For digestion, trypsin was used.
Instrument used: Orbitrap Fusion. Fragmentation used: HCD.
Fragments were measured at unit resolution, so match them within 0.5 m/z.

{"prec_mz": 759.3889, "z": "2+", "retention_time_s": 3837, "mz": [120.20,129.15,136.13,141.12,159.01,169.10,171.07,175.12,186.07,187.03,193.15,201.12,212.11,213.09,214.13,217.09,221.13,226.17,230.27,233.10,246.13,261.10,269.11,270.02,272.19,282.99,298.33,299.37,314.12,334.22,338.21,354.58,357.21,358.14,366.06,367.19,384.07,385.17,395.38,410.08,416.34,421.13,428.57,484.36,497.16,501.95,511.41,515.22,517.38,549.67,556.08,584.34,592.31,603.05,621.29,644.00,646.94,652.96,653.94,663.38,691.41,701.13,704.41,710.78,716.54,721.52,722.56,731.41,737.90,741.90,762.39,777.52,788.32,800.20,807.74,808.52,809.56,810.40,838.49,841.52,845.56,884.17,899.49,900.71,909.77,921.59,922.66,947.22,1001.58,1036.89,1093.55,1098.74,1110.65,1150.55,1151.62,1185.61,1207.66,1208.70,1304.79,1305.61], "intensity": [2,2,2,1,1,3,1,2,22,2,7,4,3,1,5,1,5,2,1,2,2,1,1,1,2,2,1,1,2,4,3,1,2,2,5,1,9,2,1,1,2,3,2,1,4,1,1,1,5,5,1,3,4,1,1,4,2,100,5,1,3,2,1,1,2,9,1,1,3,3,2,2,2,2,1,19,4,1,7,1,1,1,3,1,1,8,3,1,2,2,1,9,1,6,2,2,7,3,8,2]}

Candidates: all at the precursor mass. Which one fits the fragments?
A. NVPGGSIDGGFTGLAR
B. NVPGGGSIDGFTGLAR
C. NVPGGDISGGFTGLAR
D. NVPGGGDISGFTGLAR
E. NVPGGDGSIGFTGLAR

NVPGGGDISGFTGLAR, candidate D.

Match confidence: near certain
Fragment ions: {"175.12": "y1+", "416.34": "y4+", "517.38": "y5+", "721.52": "y7+", "808.52": "y8+", "921.59": "y9+", "1150.55": "y12+", "1207.66": "y13+", "1304.79": "y14+", "652.96": "y14++", "214.13": "b2+", "1001.58": "b11+", "186.07": "a2+", "722.56": "y7+ iso1", "809.56": "y8+ iso1", "922.66": "y9+ iso1", "1151.62": "y12+ iso1", "1208.70": "y13+ iso1", "1305.61": "y14+ iso1"}